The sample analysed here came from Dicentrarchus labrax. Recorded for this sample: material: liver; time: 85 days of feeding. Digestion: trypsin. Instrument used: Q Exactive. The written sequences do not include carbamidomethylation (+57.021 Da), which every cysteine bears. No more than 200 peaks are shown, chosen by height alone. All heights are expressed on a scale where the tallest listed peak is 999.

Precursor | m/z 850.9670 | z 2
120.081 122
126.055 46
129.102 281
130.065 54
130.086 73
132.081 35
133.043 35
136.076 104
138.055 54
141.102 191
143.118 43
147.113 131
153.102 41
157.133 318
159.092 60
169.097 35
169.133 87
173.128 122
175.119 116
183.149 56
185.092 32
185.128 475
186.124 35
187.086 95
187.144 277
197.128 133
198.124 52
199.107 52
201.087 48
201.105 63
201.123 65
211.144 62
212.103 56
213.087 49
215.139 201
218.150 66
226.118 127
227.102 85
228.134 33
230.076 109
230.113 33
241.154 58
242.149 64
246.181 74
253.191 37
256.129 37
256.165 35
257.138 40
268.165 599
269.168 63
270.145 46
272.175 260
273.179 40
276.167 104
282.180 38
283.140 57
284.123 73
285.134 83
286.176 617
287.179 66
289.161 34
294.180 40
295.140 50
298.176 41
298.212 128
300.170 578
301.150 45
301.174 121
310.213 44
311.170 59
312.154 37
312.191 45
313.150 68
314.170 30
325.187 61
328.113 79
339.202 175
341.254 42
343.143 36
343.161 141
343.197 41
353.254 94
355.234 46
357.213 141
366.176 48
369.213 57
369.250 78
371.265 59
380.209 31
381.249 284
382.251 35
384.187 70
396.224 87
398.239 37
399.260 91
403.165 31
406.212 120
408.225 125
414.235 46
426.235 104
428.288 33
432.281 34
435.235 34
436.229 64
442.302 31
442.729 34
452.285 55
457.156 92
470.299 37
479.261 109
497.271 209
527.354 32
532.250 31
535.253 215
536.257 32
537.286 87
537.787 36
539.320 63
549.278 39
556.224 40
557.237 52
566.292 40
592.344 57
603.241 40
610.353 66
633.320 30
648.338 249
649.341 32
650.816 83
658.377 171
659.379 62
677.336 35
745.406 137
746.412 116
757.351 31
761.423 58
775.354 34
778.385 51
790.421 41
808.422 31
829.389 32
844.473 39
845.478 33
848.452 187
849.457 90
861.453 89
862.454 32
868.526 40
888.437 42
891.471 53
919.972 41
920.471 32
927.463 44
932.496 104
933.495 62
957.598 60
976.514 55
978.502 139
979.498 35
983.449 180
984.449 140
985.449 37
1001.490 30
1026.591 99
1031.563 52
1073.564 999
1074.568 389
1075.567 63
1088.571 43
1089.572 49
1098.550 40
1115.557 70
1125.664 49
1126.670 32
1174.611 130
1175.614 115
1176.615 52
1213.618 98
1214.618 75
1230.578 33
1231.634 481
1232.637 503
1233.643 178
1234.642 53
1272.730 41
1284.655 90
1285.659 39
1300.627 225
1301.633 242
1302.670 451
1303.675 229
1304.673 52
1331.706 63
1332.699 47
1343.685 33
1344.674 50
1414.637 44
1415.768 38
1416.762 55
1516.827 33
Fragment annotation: 147.11 y1 +K, 246.18 y2 +V, 406.21 y3 +C, 535.25 y4 +E, 648.34 y5 +I, 761.42 y6 +I, 848.45 y7 +S, 976.51 y8 +Q, 1073.56 y9 +P, 537.29 y9++, 1174.61 y10 +T, 1231.63 y11 +G, 1302.67 y12 +A, 185.13 b2 +AI, 286.18 b3 +T, 399.26 b4 +I, 470.30 b5 +A, 129.10 y1-H2O, 130.09 y1-NH3, 1213.62 y11-H2O, 1284.66 y12-H2O, 268.17 b3-H2O, 381.25 b4-H2O, 452.29 b5-H2O, 610.35 b7-H2O, 157.13 a2, 371.27 a4, 442.30 a5, 173.13 int. SI-CO, 187.14 int. IT-CO, 197.13 int. IT-H2O, 198.12 int. PQ-CO, 199.11 int. TP, 201.12 int. SI, 212.10 int. AGT-H2O, 215.14 int. IT, 226.12 int. PQ, 230.11 int. AGT, 242.15 int. IAG, 256.13 int. GTP, 295.14 int. PQS-H2O, 313.15 int. PQS, 343.20 int. TIAG, 384.19 int. GTPQ, 403.17 int. IEC, 426.24 int. PQSI, 539.32 int. PQSII, 133.04 Imm-C(cam), 269.17 b3-H2O isotope, 287.18 b3 isotope, 382.25 b4-H2O isotope, 536.26 y4 isotope, 537.79 y9++ isotope, 649.34 y5 isotope, 849.46 y7 isotope, 1074.57 y9 isotope, 1075.57 y9 2nd isotope, 1175.61 y10 isotope, 1176.62 y10 2nd isotope, 1214.62 y11-H2O isotope, 1232.64 y11 isotope, 1233.64 y11 2nd isotope, 1234.64 y11 3rd isotope, 1285.66 y12-H2O isotope, 1303.68 y12 isotope, 1304.67 y12 2nd isotope
Peptide matches:
1. AITIAGTPQSIIECVK (prob. 99%)
Calculated mass: 1699.9179 Da; Error: +0.9 ppm; Intensity explained: 52%; Backbone bonds with an ion: 14 of 15; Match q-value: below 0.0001; Stretches of unproven order: A1-I2